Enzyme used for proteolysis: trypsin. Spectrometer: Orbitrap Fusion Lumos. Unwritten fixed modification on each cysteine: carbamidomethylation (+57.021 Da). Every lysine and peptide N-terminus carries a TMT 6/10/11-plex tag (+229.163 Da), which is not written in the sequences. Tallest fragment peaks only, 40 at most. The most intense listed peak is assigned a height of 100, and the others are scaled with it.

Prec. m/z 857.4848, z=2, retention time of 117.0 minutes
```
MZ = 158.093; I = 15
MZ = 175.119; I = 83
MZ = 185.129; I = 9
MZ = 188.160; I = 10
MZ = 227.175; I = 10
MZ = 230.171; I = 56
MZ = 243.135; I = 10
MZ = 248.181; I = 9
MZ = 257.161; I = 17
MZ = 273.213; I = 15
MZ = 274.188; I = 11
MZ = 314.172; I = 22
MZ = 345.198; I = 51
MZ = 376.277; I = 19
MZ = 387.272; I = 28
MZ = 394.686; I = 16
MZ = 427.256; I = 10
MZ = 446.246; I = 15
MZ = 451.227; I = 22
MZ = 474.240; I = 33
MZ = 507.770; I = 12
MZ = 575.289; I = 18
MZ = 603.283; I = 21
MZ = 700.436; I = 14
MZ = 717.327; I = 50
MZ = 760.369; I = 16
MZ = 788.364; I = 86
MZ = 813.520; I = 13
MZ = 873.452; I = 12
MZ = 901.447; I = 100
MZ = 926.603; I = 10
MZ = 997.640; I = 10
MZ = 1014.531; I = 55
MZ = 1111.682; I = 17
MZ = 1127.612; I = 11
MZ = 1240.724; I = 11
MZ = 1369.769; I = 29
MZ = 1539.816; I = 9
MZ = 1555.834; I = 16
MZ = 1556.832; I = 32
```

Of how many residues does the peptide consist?
A total of 13 residues.

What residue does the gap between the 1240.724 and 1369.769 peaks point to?
The distance between the peaks is 129.045, which fits the residue mass of glutamate (E), 129.043.

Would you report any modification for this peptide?
The answer is no.

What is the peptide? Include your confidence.
DEENALLLAELVR
Confidence: near certain, 99%

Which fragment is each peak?
y1+ = 175.12, y2+ = 274.19, y3+ = 387.27, y6+ = 700.44, y7+ = 813.52, y8+ = 926.60, y9+ = 997.64, y10+ = 1111.68, y11+ = 1240.72, y12+ = 1369.77, b1+ = 345.20, b2+ = 474.24, b3+ = 603.28, b4+ = 717.33, b5+ = 788.36, b6+ = 901.45, b7+ = 1014.53, b8+ = 1127.61, y1-NH3+ = 158.09, y2-NH3+ = 257.16, a2+ = 446.25, a3+ = 575.29, a5+ = 760.37, a6+ = 873.45, int. AL = 185.13, int. LL = 227.18, int. EL = 243.14, int. LAE = 314.17, int. LLAE = 427.26, tag ion = 230.17